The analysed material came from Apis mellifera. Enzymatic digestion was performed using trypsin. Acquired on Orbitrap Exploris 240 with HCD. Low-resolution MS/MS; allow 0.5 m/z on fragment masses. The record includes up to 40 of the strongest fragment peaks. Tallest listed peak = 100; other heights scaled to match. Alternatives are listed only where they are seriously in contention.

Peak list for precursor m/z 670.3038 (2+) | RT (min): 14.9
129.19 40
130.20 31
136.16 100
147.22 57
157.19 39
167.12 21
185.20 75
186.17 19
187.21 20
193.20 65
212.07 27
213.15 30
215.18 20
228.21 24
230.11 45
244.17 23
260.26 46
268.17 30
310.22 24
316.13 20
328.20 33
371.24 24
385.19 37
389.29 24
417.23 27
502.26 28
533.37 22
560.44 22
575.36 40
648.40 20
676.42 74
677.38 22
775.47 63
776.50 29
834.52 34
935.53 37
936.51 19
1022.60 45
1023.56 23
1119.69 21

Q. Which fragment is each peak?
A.
129.19 y1-H2O
136.16 imm(Y)
147.22 y1
212.07 b2-H2O
213.15 b2-NH3
230.11 b2
260.26 y2
328.20 b3-NH3
371.24 y3-H2O
385.19 b4-NH3
389.29 y3
575.36 y5
676.42 y6
677.38 y6 iso1
775.47 y7
776.50 y7 iso1

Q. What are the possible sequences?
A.
- DNDGYVTGEELK (confidence 0.99)

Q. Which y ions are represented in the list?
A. y1, y2, y3, y5, y6 and y7.